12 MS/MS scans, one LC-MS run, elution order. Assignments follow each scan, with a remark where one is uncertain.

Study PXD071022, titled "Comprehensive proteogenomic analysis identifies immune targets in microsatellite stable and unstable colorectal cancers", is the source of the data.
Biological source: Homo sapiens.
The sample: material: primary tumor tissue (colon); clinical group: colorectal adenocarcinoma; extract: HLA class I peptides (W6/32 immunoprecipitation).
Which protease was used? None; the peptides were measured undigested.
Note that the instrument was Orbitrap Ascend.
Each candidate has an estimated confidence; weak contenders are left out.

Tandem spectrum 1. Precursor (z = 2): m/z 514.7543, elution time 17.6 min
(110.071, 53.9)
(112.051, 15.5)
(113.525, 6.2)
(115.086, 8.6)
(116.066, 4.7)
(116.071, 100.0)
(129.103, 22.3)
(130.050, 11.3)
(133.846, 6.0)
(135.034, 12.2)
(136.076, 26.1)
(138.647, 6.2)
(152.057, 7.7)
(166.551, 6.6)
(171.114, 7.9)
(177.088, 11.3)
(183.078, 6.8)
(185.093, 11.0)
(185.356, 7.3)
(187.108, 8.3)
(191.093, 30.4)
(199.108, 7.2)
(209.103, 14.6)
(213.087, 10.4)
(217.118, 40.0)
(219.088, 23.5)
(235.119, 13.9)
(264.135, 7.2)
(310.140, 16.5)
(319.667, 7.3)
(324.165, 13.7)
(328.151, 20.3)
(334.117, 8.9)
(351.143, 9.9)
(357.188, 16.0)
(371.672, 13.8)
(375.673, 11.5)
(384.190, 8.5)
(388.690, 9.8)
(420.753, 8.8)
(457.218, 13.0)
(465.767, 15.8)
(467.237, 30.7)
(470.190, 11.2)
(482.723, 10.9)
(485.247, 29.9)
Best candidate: EARQPTETP, likely, 75% or anything else, unlikely, 25%
Fragment matches:
116.071 → y(1)
217.118 → y(2)
357.188 → b(3)
485.247 → b(4)
457.218 → b(8)^2
199.108 → y(2)-H2O
328.151 → y(3)-H2O
183.078 → b(2)-H2O
467.237 → b(4)-H2O

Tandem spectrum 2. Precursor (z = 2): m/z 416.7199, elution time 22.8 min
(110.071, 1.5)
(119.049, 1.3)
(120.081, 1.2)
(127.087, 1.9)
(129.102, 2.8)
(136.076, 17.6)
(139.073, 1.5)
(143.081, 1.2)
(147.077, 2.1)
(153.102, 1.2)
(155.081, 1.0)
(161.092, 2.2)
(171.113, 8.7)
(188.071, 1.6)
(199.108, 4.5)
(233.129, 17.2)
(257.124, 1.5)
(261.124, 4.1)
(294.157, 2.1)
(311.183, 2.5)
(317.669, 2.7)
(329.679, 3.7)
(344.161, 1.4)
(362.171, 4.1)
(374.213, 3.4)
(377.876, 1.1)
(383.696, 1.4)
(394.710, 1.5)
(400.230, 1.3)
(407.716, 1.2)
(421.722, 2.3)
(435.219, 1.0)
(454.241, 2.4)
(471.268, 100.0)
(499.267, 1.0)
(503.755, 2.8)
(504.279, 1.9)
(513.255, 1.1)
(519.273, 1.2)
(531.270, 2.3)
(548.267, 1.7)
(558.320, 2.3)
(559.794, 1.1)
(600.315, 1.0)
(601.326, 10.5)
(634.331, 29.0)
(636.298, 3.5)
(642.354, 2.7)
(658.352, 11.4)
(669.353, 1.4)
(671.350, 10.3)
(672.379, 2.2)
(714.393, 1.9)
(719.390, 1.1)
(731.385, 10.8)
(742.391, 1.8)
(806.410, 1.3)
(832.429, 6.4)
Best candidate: TPYPGRAA, probable, 95%
Fragment matches:
161.092 → y(2)
374.213 → y(4)
471.268 → y(5)
634.331 → y(6)
317.669 → y(6)^2
731.385 → y(7)
199.108 → b(2)
362.171 → b(3)
143.081 → y(2)-H2O
454.241 → y(5)-NH3
344.161 → b(3)-H2O
171.113 → a(2)
407.716 → parent-H2O^2
832.429 → parent
127.087 → PG-CO internal
155.081 → PG internal
233.129 → PY-CO internal
261.124 → PY internal
311.183 → PGR internal
136.076 → immonium Y

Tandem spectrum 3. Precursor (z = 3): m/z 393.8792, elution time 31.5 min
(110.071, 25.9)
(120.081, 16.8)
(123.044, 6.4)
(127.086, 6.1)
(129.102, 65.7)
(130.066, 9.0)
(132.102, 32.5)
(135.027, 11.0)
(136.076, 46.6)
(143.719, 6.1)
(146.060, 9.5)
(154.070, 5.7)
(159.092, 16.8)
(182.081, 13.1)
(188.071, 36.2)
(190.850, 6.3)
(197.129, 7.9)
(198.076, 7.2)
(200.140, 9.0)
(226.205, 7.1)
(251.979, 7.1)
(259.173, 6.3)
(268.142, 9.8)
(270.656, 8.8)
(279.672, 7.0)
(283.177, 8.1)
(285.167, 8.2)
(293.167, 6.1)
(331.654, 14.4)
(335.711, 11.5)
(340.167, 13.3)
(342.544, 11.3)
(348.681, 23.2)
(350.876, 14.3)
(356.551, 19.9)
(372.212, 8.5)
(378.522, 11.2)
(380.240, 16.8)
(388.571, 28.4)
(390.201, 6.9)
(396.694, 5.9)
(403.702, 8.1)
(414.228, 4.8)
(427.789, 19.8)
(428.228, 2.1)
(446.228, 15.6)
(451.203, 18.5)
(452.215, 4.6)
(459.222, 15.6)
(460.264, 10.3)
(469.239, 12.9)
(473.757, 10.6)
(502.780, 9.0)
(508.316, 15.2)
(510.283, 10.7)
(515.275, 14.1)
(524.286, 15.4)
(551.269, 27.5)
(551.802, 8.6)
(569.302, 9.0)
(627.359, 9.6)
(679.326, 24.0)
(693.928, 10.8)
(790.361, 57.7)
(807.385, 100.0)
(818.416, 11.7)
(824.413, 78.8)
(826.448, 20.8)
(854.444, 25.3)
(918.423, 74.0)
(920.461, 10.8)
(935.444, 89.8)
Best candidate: QRHEQQQLL, probable, 95%
Fragment matches:
132.102 → y(1)
285.167 → b(2)
551.269 → b(4)
679.326 → b(5)
340.167 → b(5)^2
807.385 → b(6)
935.444 → b(7)
268.142 → b(2)-NH3
331.654 → b(5)-NH3^2
790.361 → b(6)-NH3
918.423 → b(7)-NH3
459.222 → b(7)-H2O^2
110.071 → immonium H

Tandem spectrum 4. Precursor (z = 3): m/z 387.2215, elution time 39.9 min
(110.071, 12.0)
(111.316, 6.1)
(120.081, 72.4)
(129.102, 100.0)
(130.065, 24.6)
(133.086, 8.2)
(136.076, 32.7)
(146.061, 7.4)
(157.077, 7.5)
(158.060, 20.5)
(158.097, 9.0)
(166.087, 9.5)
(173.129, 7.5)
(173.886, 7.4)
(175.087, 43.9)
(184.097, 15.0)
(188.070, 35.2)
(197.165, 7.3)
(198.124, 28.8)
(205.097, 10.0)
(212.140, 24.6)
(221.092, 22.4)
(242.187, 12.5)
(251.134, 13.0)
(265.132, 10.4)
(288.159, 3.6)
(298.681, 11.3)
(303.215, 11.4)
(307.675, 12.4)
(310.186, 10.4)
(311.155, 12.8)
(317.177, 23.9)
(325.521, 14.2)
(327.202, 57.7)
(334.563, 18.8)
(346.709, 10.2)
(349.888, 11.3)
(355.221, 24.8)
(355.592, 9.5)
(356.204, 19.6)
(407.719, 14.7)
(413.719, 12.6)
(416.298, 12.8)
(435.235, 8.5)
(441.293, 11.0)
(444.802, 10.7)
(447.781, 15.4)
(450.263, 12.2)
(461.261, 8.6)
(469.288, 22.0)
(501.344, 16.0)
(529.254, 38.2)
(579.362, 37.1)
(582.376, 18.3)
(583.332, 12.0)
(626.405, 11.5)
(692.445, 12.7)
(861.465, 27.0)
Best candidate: no reliable match

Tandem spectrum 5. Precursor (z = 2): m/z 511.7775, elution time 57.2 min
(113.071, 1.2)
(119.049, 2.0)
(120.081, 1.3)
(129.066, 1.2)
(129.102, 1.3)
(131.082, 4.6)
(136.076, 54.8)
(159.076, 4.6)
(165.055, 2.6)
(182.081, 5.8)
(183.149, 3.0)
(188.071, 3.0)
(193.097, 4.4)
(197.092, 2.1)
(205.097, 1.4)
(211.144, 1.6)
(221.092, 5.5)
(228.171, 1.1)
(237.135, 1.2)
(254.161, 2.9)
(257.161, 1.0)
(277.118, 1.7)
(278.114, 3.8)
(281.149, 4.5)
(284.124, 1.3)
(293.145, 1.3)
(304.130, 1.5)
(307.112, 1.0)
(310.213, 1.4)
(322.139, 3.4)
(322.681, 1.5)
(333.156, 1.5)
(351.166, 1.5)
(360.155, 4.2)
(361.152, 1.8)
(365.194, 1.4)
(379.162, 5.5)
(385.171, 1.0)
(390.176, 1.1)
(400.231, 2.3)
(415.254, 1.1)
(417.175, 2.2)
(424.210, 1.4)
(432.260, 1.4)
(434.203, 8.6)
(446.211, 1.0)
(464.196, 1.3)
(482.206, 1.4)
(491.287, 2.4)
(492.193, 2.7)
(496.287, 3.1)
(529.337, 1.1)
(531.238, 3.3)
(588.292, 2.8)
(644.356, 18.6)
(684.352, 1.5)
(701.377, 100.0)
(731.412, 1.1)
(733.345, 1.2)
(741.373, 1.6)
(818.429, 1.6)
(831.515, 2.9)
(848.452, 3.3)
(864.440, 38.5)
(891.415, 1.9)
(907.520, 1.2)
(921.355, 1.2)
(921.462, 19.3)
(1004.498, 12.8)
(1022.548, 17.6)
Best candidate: unassigned

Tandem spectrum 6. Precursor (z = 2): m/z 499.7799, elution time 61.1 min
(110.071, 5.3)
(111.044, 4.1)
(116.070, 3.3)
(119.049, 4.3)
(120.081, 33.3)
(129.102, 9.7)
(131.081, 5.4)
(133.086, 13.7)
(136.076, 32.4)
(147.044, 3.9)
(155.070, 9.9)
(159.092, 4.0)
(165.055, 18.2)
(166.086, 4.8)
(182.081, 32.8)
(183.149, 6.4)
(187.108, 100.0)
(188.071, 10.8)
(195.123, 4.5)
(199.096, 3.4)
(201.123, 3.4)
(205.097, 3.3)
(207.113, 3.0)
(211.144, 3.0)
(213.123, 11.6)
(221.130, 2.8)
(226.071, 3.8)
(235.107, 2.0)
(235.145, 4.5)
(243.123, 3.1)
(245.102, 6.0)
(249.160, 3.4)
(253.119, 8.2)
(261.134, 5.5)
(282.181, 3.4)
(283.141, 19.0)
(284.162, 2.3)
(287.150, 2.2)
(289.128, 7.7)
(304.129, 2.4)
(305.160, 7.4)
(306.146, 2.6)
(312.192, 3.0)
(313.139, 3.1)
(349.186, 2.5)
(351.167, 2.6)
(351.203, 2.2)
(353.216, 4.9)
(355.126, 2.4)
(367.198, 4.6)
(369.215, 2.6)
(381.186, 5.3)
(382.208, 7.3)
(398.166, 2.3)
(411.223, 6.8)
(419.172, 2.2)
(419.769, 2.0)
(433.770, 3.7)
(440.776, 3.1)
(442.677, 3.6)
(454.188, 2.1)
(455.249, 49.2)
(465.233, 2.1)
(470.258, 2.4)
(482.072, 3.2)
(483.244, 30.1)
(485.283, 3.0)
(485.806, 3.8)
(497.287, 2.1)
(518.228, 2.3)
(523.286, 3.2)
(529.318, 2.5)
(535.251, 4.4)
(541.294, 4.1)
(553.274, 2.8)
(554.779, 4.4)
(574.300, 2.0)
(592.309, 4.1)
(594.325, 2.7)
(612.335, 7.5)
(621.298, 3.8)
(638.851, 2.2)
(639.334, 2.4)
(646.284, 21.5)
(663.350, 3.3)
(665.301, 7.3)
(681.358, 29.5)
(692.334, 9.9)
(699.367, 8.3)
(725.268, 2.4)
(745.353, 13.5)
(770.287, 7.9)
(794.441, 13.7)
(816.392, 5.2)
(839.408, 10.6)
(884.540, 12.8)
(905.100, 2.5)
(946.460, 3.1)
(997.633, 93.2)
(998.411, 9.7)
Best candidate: TPIASAASIPA, probable, 95%
Fragment matches:
187.108 → y(2)
312.192 → b(3)
470.258 → b(5)
541.294 → b(6)
612.335 → b(7)
699.367 → b(8)
282.181 → y(3)-H2O
369.215 → y(4)-H2O
523.286 → b(6)-H2O
594.325 → b(7)-H2O
681.358 → b(8)-H2O
794.441 → b(9)-H2O

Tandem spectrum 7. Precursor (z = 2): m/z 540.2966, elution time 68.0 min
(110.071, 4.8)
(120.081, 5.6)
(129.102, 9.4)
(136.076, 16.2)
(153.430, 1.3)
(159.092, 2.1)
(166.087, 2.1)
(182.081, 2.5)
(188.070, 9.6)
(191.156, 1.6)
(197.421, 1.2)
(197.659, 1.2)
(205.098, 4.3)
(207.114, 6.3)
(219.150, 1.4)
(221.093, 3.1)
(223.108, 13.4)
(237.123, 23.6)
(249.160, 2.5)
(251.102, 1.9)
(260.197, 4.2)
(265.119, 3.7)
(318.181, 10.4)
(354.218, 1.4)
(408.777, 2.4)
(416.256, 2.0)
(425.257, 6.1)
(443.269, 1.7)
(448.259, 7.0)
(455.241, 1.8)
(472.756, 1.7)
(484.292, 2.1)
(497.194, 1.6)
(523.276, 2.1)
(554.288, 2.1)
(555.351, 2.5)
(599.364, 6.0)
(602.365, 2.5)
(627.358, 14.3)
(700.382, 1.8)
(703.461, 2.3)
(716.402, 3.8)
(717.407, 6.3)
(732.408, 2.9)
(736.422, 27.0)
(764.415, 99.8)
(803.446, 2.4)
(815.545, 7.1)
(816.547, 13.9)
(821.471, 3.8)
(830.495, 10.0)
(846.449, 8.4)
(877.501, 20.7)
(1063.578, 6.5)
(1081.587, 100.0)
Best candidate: unknown

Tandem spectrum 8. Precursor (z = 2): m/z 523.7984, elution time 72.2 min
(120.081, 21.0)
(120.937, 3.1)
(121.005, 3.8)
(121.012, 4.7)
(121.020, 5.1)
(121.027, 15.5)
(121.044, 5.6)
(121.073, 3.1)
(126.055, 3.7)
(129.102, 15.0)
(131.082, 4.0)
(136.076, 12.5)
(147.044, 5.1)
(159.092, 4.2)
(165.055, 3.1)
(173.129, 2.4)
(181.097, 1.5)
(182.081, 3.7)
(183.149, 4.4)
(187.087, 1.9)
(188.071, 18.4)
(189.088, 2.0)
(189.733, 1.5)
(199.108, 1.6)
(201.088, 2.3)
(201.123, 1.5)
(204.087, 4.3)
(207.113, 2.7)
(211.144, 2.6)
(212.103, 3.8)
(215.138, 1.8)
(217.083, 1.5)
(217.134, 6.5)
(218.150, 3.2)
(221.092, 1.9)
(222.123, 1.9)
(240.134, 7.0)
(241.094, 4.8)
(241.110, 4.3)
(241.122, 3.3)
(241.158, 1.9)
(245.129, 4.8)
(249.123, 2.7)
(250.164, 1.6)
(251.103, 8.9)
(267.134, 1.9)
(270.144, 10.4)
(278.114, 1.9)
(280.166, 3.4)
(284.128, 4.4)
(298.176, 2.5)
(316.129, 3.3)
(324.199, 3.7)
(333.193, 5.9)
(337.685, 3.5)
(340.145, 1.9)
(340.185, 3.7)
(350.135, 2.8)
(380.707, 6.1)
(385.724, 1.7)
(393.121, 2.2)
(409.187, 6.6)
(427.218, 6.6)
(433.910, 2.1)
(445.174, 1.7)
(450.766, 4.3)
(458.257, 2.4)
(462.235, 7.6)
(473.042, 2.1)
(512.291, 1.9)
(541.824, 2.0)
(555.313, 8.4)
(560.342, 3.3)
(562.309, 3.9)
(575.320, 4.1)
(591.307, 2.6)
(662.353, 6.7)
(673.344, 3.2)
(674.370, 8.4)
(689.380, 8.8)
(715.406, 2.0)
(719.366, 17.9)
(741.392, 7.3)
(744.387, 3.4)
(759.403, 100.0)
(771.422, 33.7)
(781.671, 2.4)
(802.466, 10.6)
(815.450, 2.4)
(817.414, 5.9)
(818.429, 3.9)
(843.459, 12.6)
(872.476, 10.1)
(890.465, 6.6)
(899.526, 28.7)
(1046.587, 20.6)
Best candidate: no reliable match

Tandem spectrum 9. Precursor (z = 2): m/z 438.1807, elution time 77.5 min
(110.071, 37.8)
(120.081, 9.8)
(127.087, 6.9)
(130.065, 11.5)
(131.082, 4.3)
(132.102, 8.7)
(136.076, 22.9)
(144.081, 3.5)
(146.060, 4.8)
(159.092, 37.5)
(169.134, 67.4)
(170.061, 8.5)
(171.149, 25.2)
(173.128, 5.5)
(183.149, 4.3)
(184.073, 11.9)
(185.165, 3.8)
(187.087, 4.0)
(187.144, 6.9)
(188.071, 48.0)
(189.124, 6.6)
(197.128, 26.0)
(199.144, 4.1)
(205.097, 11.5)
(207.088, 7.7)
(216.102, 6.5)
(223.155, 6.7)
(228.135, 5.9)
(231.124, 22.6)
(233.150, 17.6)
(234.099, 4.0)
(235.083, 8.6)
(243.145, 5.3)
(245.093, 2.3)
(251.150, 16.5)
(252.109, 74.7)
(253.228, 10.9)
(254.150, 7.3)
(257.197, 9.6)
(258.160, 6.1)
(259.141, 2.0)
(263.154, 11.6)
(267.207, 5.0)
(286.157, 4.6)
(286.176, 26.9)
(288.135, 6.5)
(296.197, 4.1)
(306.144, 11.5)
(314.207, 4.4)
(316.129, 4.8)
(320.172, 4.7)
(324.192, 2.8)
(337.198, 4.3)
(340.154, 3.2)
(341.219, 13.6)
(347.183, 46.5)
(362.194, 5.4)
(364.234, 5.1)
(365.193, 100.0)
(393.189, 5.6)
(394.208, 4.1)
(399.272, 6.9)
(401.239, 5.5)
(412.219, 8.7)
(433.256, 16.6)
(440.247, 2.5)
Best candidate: unassigned

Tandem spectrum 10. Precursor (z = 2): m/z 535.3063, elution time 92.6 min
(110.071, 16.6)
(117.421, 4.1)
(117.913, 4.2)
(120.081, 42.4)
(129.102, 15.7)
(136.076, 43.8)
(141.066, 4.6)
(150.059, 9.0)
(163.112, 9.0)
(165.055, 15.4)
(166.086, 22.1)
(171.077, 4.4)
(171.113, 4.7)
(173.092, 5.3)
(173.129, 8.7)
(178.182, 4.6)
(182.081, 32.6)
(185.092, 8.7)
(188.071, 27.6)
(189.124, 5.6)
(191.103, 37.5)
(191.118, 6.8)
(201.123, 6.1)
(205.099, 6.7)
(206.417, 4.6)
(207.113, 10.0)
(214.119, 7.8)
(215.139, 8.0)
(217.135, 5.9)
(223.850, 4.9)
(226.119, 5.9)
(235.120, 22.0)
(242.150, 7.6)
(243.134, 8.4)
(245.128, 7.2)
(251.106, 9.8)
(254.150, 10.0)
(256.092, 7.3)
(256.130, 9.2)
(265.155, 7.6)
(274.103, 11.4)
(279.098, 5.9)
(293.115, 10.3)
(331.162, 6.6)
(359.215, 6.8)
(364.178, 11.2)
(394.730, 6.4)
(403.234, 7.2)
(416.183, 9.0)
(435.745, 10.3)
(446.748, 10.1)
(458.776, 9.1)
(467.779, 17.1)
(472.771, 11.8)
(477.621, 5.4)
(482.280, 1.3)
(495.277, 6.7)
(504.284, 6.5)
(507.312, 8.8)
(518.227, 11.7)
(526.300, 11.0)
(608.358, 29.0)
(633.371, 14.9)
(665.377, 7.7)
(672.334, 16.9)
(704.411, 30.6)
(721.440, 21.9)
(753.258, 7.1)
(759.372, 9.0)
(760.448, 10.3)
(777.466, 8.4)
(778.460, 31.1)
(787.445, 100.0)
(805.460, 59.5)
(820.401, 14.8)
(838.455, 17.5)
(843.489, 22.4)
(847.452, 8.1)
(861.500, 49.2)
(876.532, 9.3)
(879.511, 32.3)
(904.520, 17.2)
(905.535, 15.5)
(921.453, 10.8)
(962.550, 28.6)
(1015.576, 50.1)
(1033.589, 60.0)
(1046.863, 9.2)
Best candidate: HPFLLLGTTA, probable, 95%
Fragment matches:
191.103 → y(2)
235.120 → b(2)
495.277 → b(4)
608.358 → b(5)
721.440 → b(6)
778.460 → b(7)
879.511 → b(8)
173.092 → y(2)-H2O
331.162 → y(4)-H2O
364.178 → b(3)-H2O
760.448 → b(7)-H2O
861.500 → b(8)-H2O
962.550 → b(9)-H2O
526.300 → parent-H2O^2
110.071 → immonium H
120.081 → immonium F

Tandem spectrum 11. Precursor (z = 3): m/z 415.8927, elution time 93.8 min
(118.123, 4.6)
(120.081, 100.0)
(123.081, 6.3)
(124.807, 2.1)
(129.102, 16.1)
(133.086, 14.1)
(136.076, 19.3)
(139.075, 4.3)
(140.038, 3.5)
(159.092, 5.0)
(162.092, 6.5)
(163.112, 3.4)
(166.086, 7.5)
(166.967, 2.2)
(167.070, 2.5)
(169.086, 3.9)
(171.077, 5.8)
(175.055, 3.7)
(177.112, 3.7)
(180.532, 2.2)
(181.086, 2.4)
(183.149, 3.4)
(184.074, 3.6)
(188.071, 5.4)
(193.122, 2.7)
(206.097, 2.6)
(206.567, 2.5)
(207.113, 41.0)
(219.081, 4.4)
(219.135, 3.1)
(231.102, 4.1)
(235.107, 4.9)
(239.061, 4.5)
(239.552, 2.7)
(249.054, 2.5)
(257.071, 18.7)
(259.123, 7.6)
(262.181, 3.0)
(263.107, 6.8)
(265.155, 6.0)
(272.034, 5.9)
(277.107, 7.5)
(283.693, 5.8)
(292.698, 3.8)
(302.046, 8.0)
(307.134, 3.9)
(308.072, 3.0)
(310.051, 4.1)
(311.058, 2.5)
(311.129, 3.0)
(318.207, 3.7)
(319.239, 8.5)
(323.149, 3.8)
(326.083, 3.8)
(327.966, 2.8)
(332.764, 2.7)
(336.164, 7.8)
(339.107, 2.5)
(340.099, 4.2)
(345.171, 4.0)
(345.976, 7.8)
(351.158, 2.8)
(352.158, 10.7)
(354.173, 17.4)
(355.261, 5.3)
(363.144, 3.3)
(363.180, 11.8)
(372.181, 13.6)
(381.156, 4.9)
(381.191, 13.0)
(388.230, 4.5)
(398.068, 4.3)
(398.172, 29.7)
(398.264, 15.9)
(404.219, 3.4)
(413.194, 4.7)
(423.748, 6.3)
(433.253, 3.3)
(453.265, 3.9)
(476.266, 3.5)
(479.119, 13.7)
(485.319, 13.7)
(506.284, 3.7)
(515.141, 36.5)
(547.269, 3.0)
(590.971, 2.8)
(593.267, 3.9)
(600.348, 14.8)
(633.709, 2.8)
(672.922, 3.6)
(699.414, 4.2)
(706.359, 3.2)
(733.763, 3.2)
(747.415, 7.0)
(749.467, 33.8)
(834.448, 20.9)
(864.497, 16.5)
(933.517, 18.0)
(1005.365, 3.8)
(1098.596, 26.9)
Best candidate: FSFDSRIKVF, probable, 95%
Fragment matches:
166.086 → y(1)
265.155 → y(2)
749.467 → y(6)
864.497 → y(7)
506.284 → y(8)^2
1098.596 → y(9)
235.107 → b(2)
423.748 → y(7)-H2O^2
207.113 → a(2)
485.319 → SRIK internal
120.081 → immonium F

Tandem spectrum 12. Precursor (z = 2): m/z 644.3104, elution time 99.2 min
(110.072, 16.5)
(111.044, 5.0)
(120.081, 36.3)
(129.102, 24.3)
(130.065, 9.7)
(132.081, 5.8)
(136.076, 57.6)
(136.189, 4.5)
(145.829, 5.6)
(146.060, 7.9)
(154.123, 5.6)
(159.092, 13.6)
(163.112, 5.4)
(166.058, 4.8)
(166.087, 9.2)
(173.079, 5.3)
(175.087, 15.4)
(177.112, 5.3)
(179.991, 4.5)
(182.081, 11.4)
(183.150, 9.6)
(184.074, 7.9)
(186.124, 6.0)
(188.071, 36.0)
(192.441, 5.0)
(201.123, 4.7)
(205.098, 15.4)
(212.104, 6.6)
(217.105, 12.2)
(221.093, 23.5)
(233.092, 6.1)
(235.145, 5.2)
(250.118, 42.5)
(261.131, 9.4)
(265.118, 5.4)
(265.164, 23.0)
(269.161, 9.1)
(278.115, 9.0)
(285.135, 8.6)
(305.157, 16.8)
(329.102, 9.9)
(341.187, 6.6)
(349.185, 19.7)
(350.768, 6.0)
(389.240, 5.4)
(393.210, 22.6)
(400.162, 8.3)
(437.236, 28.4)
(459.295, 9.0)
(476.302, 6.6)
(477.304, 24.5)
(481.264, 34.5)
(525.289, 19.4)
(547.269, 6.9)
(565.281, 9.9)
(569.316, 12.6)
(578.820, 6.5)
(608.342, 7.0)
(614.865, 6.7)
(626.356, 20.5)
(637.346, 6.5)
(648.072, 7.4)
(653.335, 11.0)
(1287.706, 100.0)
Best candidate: no peptide assigned